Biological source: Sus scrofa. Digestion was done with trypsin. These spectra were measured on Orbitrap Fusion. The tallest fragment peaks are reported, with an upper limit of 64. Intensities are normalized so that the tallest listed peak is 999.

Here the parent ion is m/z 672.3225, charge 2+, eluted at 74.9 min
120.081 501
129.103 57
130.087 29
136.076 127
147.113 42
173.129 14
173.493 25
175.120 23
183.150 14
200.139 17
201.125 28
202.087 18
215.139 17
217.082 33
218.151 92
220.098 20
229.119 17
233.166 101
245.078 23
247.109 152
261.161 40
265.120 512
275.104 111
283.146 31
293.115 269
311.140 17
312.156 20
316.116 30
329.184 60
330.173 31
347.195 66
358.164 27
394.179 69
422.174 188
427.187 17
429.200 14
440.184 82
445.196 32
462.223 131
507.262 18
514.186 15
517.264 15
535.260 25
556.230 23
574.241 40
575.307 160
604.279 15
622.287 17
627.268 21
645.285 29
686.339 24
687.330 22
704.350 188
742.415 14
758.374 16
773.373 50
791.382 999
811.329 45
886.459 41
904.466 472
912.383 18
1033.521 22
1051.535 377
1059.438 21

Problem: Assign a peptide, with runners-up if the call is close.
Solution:
#1 EYFLSEIDEAK (very high)

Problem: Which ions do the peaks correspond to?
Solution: [(147.11, "y(1)"), (218.15, "y(2)"), (347.20, "y(3)"), (462.22, "y(4)"), (575.31, "y(5)"), (704.35, "y(6)"), (791.38, "y(7)"), (904.47, "y(8)"), (1051.54, "y(9)"), (293.12, "b(2)"), (440.18, "b(3)"), (129.10, "y(1)-H2O"), (130.09, "y(1)-NH3"), (200.14, "y(2)-H2O"), (201.13, "y(2)-NH3"), (329.18, "y(3)-H2O"), (445.20, "y(4)-NH3"), (686.34, "y(6)-H2O"), (773.37, "y(7)-H2O"), (886.46, "y(8)-H2O"), (1033.52, "y(9)-H2O"), (517.26, "y(9)-H2O^2+"), (275.10, "b(2)-H2O"), (422.17, "b(3)-H2O"), (535.26, "b(4)-H2O"), (622.29, "b(5)-H2O"), (265.12, "a(2)"), (217.08, "internal SE"), (229.12, "internal ID"), (233.17, "internal FL-CO"), (245.08, "internal DE"), (261.16, "internal FL"), (283.15, "internal YF-CO"), (311.14, "internal YF"), (316.12, "internal DEA"), (358.16, "internal EID"), (429.20, "internal IDEA"), (120.08, "F immonium"), (136.08, "Y immonium")]

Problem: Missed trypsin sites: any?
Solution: No missed sites.

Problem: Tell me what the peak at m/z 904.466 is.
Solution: Ion: y(8). m/z: 904.466. Corresponds to the last 8 residues (LSEIDEAK), charge 1+.

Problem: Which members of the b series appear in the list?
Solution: b2 and b3.